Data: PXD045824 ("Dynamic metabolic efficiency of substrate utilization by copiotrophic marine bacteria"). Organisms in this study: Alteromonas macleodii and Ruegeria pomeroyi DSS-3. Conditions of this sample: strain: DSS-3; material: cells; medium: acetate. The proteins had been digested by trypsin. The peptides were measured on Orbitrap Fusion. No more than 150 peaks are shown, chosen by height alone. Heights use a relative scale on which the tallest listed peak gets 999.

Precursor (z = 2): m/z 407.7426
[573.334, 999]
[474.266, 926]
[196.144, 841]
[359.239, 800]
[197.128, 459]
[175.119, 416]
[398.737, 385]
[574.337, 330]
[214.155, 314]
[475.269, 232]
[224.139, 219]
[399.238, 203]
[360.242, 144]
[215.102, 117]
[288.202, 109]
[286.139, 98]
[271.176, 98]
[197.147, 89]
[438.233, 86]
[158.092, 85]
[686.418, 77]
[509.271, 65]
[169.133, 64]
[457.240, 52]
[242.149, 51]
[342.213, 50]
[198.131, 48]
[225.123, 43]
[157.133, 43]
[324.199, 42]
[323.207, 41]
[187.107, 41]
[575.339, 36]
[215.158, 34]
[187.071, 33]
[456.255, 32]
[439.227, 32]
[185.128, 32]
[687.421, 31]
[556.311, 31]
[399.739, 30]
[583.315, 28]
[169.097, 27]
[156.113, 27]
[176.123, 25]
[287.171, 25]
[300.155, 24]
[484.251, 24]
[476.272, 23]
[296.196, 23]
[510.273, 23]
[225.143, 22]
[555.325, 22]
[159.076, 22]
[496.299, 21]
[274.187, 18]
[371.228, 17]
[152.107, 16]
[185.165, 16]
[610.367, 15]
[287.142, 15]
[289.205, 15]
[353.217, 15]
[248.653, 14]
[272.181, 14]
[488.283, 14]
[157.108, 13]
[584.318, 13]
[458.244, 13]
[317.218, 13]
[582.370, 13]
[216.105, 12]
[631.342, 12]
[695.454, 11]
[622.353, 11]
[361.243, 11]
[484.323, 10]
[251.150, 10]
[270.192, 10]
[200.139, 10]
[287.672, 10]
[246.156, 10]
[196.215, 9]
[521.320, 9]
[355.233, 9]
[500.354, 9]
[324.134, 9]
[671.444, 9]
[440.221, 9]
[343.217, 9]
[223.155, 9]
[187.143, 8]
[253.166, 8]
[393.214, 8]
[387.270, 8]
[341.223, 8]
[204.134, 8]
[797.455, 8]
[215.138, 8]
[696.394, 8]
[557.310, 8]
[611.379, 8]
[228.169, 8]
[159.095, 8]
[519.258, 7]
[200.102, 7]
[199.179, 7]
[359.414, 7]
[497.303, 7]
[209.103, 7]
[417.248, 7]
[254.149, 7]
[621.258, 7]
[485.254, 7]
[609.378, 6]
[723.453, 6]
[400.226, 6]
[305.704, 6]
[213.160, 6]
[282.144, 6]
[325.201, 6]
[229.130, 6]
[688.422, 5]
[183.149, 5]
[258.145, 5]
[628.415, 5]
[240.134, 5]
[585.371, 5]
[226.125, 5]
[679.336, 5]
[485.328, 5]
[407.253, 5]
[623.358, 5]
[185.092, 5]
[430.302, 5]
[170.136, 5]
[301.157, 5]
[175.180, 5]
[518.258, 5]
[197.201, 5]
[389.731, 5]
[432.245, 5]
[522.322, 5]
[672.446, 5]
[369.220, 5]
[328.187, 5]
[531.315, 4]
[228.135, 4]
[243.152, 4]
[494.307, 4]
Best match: QIVDALR (prob. 0.98)
Modifications: none; Precursor mass error: -0.3 ppm; Share of listed intensity explained: 74%; Backbone bonds with an ion: 6 of 6; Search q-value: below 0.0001; Stretches of unproven order: none
Fragment ions: y1 at 175.119 | y2 at 288.202 | y3 at 359.239 | y4 at 474.266 | y5 at 573.334 | y5++ at 287.171 | y6 at 686.418 | b2 at 242.149 | y1-H2O at 157.108 | y1-NH3 at 158.092 | y2-H2O at 270.192 | y2-NH3 at 271.176 | y3-NH3 at 342.213 | y4-H2O at 456.255 | y4-NH3 at 457.240 | y5-H2O at 555.325 | y5-NH3 at 556.311 | b2-H2O at 224.139 | b2-NH3 at 225.123 | b3-H2O at 323.207 | b4-H2O at 438.233 | b5-H2O at 509.271 | b6-H2O at 622.353 | a2 at 214.155 | prec-H2O++ at 398.737 | internal AL-CO at 157.133 | internal DA-CO at 159.076 | internal AL at 185.128 | internal IV-CO at 185.165 | internal DA at 187.071 | internal VD-CO at 187.107 | internal IV at 213.160 | internal VD at 215.102 | internal VDA at 286.139 | internal DAL at 300.155 | internal IVD at 328.187 | y1-NH3 M+1 at 159.095 | y1 M+1 at 176.123 | a2 M+1 at 215.158 | internal VD M+1 at 216.105 | b2-H2O M+1 at 225.143 | b2-NH3 M+1 at 226.125 | b2 M+1 at 243.152 | y2-NH3 M+1 at 272.181 | internal VDA M+1 at 287.142 | y5++ M+1 at 287.672 | y2 M+1 at 289.205 | internal DAL M+1 at 301.157 | y3-NH3 M+1 at 343.217 | y3 M+1 at 360.242 | y3 M+2 at 361.243 | prec-H2O++ M+1 at 399.238 | prec-H2O++ M+2 at 399.739 | y4-NH3 M+1 at 458.244 | y4 M+1 at 475.269 | y4 M+2 at 476.272 | b5-H2O M+1 at 510.273 | y5-NH3 M+1 at 557.310 | y5 M+1 at 574.337 | y5 M+2 at 575.339 | b6-H2O M+1 at 623.358 | y6 M+1 at 687.421 | y6 M+2 at 688.422